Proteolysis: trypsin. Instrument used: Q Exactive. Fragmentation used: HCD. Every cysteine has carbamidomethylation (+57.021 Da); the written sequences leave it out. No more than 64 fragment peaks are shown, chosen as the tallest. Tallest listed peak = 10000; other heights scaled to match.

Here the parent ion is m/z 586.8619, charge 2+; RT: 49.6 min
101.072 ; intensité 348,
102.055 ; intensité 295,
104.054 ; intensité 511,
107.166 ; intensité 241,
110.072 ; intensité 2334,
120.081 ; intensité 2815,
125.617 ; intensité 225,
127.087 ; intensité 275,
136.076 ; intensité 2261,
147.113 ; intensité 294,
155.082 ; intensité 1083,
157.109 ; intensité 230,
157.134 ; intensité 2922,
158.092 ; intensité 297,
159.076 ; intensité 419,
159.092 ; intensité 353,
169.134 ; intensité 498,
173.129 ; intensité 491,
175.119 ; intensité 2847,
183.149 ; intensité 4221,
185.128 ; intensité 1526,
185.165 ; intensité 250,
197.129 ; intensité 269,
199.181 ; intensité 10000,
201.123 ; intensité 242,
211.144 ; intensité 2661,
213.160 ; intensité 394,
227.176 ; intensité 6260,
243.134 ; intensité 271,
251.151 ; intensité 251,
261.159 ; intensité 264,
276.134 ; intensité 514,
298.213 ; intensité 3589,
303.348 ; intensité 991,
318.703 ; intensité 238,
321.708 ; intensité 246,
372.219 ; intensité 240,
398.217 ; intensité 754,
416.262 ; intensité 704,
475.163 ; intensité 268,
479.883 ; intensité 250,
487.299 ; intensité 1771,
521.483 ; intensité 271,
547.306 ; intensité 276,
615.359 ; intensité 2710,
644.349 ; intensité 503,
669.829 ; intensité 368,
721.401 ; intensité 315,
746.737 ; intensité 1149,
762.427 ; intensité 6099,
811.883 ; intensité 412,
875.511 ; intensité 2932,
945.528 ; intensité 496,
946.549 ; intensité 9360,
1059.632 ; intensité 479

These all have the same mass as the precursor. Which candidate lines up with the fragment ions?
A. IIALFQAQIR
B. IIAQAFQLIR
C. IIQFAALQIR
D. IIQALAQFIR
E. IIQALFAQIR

A
The counts of b and y ions that match are 10 for A, 6 for B, 5 for C, 4 for D and 6 for E.

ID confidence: 99%
Identified fragments: Imm-Q (101.07) | Imm-F (120.08) | y1-H2O+ (157.11) | IA-CO internal (157.13) | y1-NH3+ (158.09) | y1+ (175.12) | IA internal (185.13) | a2+ (199.18) | b2+ (227.18) | LF internal (261.16) | FQ internal (276.13) | b3+ (298.21) | y3+ (416.26) | y4+ (487.30) | y5+ (615.36) | y6+ (762.43) | y7+ (875.51) | y8+ (946.55) | y9+ (1059.63)